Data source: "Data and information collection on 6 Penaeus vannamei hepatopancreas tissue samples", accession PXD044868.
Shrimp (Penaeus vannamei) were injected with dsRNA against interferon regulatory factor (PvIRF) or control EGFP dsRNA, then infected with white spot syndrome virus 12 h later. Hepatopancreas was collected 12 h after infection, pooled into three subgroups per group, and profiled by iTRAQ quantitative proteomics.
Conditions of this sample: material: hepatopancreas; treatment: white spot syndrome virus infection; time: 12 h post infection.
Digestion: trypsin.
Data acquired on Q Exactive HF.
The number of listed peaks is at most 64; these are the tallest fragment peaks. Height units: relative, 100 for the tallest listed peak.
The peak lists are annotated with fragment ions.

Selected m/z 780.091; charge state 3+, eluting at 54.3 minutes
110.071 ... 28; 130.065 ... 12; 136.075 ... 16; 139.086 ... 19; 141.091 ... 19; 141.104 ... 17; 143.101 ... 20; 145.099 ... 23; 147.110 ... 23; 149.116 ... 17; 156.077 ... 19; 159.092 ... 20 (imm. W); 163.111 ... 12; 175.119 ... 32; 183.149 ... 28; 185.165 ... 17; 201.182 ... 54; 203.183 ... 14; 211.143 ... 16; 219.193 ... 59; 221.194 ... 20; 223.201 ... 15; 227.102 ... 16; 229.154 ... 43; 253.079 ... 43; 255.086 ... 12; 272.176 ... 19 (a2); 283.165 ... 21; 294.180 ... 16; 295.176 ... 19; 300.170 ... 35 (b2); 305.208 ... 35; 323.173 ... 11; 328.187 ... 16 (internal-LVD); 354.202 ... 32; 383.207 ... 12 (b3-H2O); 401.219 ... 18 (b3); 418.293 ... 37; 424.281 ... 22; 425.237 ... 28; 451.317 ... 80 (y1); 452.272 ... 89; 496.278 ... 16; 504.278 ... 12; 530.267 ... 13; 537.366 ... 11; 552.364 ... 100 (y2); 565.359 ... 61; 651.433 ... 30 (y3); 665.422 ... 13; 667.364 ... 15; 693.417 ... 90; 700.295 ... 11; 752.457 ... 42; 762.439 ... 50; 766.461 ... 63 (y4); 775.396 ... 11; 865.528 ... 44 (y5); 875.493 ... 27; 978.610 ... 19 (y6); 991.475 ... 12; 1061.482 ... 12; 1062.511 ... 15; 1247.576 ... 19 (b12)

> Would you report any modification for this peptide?
Yes - an iTRAQ 8-plex tag on K19.

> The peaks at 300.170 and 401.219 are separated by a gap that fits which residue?
It works out to 101.049, which fits threonine (T) (residue mass 101.048).

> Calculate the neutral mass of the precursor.
2337.251 Da, which is the difference m/z − 1.00728 multiplied by 3.

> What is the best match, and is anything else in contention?
IWTFGPESTGGNILVDVTK[+304.2054]
Posterior probability: 99%
Lower-ranked matches: none found

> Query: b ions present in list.
b2, b3 and b12.

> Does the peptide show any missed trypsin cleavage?
No site was missed.